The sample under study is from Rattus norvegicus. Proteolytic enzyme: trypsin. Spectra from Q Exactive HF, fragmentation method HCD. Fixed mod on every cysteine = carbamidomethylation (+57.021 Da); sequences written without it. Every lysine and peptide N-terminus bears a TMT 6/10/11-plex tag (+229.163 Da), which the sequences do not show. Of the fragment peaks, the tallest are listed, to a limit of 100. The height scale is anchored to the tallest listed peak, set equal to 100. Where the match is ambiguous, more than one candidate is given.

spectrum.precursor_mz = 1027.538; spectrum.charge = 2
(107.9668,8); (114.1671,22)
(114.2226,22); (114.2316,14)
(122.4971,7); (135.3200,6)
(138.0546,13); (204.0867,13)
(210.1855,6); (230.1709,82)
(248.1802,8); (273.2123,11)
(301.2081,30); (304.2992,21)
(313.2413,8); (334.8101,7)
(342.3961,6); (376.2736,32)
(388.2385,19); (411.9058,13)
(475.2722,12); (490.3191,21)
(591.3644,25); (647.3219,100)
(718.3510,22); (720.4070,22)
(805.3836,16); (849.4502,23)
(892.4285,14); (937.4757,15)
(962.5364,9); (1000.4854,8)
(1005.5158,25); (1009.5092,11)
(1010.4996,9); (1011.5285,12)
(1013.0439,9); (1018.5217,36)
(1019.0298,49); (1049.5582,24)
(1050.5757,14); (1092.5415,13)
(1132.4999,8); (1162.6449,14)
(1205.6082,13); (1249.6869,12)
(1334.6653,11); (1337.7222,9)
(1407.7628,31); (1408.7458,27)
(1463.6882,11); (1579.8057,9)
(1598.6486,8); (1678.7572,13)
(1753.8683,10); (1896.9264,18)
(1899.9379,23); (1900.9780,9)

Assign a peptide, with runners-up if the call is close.
ASSGDASSLSIEETNK
P(correct): 99%
Other candidates: none found

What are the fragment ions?
m/z 230.17: intact tag
m/z 273.21: a1
m/z 301.21: b1
m/z 376.27: y1
m/z 388.24: b2
m/z 475.27: b3
m/z 490.32: y2
m/z 591.36: y3
m/z 647.32: b5
m/z 718.35: b6
m/z 720.41: y4
m/z 805.38: b7
m/z 849.45: y5
m/z 892.43: b8
m/z 962.54: y6
m/z 1005.52: b9
m/z 1018.52: prec-H2O++
m/z 1019.03: prec-NH3++
m/z 1049.56: y7
m/z 1092.54: b10
m/z 1162.64: y8
m/z 1205.61: b11
m/z 1249.69: y9
m/z 1334.67: b12
m/z 1407.76: y11
m/z 1463.69: b13
m/z 1579.81: y13
m/z 1753.87: y15

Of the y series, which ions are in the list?
y1, y2, y3, y4, y5, y6, y7, y8, y9, y11, y13 and y15.

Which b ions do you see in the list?
b1, b2, b3, b5, b6, b7, b8, b9, b10, b11, b12 and b13.